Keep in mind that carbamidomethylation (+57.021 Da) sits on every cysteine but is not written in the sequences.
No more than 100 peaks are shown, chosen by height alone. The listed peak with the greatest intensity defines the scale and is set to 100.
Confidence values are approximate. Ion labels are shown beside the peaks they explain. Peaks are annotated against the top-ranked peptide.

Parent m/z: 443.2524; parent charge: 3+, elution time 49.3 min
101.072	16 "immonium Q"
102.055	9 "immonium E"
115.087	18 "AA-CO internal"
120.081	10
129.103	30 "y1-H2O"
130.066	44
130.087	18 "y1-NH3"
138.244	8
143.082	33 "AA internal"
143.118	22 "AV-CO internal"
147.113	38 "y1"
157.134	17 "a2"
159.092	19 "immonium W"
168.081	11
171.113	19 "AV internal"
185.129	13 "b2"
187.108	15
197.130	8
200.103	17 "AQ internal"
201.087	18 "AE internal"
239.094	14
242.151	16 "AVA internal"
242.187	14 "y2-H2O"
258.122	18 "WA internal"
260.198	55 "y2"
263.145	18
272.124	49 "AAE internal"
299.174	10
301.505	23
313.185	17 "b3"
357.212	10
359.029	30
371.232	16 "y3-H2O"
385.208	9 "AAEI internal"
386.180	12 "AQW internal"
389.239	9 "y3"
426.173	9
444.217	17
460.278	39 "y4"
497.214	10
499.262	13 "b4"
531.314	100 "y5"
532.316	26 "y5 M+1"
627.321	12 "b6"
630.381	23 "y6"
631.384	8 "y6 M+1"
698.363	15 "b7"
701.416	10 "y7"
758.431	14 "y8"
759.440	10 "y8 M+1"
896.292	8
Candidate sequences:
* IAQWAGAVAAEIK [0.99]
Matched intensity: 76% | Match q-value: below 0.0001

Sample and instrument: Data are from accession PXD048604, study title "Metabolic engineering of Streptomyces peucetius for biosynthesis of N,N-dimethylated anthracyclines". Species: Streptomyces peucetius subsp. caesius. For digestion, trypsin was used. How were the spectra acquired? On Q Exactive HF, using HCD.